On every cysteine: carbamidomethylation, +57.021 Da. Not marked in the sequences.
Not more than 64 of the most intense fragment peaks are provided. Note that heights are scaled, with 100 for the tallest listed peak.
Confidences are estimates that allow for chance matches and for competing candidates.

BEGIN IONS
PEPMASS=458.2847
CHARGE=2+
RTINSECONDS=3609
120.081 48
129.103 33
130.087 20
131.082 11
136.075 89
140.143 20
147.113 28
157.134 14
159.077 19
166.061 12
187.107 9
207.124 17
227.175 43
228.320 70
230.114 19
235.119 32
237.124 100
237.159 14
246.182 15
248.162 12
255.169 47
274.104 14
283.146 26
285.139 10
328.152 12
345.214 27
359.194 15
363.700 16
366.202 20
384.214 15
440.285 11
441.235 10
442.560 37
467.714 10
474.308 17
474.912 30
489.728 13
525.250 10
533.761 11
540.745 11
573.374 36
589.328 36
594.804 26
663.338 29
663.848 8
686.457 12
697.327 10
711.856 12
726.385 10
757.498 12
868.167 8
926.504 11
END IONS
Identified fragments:
y4 474.308
y5 573.374
y6 686.457
y7 757.498
b2 159.077
b3 230.114
a2 131.082
Peptide call: SAAIVVSLR (very likely)
Elemental formula: C40H74N12O12
Cleavages seen: 4 of 8
Protein: Chemotaxis phosphatase CheX-like domain-containing protein (NCTC10529_00113, A0AAX2J085)
Residues: 141-149
Neutral mass: 914.555 Da
Order not fixed by the main ion series: S1-A2, V6-R9

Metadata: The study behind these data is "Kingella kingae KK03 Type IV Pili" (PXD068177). The sample was taken from Kingella kingae PYKK081. Sample details: strain: KK03; genotype: wild type; material: purified type IV pili; medium: chocolate agar. For digestion, trypsin was used. These spectra were measured on Orbitrap Exploris 480.